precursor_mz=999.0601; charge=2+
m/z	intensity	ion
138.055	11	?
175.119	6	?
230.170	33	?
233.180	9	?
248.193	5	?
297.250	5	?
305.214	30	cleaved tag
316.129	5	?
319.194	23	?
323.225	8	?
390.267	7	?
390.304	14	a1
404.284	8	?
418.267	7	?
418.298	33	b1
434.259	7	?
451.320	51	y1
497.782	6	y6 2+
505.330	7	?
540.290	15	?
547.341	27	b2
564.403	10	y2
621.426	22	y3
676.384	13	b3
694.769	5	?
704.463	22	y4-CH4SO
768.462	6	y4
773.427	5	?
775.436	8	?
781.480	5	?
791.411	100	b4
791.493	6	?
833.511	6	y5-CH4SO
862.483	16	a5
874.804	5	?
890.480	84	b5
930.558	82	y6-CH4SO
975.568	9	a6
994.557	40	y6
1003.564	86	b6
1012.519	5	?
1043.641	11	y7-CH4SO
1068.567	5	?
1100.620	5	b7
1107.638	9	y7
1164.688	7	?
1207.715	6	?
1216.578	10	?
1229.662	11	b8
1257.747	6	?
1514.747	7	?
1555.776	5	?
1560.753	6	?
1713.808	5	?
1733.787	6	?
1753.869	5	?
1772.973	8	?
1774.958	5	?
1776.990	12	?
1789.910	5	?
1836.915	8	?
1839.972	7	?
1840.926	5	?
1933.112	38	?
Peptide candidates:
- [TMTpro]-LEEDVLPEM[Oxidation]GIK[TMTpro] (high, 99%)
Calculated mass: 1996.1048 Da
Matched intensity: 66%
Bonds covered: 11 of 11
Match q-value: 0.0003
Protein match: Serine protease inhibitor A3K (Serpina3k, P07759)
Species: Mus musculus

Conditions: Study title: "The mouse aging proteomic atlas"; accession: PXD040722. The sample was prepared from Mus musculus. Recorded for this sample: strain: C57BL/6J; genotype: wild type; mixed in run: ages 6, 15, 24 and 30 months. Protease used: trypsin. Mass spectrometer: Orbitrap Fusion Lumos.